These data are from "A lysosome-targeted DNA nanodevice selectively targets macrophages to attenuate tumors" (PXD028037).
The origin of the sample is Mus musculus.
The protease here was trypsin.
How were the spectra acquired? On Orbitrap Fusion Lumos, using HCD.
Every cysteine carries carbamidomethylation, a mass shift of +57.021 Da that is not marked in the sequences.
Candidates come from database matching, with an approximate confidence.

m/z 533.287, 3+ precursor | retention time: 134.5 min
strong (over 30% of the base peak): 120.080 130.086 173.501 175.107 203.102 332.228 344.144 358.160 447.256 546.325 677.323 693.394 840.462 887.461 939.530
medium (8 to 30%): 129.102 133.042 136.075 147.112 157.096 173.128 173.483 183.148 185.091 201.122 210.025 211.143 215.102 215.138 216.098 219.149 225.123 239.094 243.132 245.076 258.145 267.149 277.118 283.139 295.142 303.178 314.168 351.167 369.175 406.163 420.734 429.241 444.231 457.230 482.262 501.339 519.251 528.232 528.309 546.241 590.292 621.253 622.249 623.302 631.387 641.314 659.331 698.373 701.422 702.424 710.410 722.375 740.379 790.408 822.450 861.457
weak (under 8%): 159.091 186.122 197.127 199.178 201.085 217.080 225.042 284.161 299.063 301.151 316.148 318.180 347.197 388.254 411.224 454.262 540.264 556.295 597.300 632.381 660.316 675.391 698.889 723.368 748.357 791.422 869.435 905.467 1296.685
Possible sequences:
  TTVDELVFFVN(deam)GKK 0.99
PTMs: deamidation on N11; Formula: C74H116N16O23; Cleavages seen: 10 of 13; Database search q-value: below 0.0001; Order not fixed by the main ion series: D4-E5, G12-K13
Peak annotations: imm F 120.080, y7 840.462, y4 447.256, y6 693.394, y5 546.325, a2 175.107, y8 939.530, y1-NH3 130.086, internal-DEL 358.160, b2 203.102, internal-VDE 344.144, y3 332.228, y1-H2O 129.102, internal-DE 245.076, internal-VDEL 457.230, internal-VD 215.102, b6-H2O 641.314, internal-EL-CO 215.138, y1 147.112, b2-H2O 185.091, internal-FF-CO 267.149, internal-TV 201.122, b6 659.331, b5 546.241, y7^2 420.734, y12^2 698.373, internal-EL 243.132, internal-TV-CO 173.128, internal-FF 295.142, b7-H2O 740.379, internal-EL-H2O 225.123, b5-H2O 528.232, b3-H2O 284.161, internal-GK 186.122, internal-N(deam)GK 301.151, internal-DE-CO 217.080, y11 1296.685, internal-TVD 316.148, y6^2 347.197, b8 905.467